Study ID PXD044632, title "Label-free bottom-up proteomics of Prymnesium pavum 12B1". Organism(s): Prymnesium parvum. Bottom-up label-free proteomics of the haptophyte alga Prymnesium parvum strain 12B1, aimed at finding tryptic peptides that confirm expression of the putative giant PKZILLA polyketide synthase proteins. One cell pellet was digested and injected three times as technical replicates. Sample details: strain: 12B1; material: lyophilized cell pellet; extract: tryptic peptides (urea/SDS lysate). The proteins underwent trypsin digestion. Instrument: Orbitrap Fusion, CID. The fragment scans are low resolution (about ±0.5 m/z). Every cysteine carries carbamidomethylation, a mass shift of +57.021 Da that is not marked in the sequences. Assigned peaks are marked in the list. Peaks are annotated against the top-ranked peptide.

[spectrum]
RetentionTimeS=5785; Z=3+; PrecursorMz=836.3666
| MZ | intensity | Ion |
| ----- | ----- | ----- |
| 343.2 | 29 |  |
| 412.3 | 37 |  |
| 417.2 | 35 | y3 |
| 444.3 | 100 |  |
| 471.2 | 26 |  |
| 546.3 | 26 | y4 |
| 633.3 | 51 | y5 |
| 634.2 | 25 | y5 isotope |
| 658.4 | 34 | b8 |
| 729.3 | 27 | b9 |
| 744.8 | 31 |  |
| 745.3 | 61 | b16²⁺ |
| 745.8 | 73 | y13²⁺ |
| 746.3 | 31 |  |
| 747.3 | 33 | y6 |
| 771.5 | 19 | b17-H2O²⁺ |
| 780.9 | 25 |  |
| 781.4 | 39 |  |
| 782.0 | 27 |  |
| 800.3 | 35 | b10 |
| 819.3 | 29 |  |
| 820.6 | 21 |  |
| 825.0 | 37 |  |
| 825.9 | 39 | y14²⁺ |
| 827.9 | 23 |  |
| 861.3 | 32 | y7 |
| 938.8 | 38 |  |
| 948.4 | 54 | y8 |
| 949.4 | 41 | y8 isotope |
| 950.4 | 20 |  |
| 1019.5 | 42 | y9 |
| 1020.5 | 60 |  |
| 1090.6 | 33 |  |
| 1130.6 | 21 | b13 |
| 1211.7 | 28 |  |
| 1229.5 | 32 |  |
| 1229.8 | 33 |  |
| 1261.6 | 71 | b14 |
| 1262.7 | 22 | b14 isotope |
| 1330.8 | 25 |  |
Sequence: SGGGAAEQAAGCLMNLASNNSENQR
Certainty: firm
Mods: only the fixed ones
Chemical formula: C96H159N35O40S2
Precursor mass error: -5.8 ppm
Bond coverage: 14 of 24
Species: Prymnesium parvum
Precursor neutral mass: 2506.078 Da